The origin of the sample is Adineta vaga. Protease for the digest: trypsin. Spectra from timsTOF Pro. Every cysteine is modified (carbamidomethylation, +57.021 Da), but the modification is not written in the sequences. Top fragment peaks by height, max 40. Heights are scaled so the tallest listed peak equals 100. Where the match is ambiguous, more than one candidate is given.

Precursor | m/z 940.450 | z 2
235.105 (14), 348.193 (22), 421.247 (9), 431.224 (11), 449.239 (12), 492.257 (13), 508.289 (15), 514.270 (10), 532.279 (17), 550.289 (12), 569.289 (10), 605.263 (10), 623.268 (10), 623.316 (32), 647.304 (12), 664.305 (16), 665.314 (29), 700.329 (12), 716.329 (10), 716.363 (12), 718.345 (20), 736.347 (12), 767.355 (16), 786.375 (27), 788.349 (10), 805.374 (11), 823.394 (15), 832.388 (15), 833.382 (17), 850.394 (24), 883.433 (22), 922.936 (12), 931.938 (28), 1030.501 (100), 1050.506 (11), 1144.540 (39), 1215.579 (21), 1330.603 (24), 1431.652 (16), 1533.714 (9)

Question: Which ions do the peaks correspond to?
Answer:
  235.105 b2
  348.193 b3
  421.247 a4
  431.224 b4-H2O
  449.239 b4
  508.289 y4
  532.279 b5-H2O
  550.289 b5
  623.316 y5
  647.304 b6-H2O
  665.314 b6
  716.329 y12 2+
  718.345 b7-H2O
  736.347 b7
  786.375 y6
  823.394 y14 2+
  832.388 b8-H2O
  850.394 b8
  931.938 precursor-NH3 2+
  1030.501 y8
  1144.540 y9
  1215.579 y10
  1330.603 y11
  1431.652 y12

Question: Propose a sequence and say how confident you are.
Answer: SFITTDANPFYDSFVR
Confidence: 99%
Other contenders: -

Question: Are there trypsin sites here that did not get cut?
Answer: Zero.

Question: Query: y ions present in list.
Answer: y4, y5, y6, y8, y9, y10, y11, y12 and y14.

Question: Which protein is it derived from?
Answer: leucine--tRNA ligase (EDS130_LOCUS24054, A0A813UCY5, Adineta ricciae), residues 227 to 242; number of other genes with the same peptide: 9.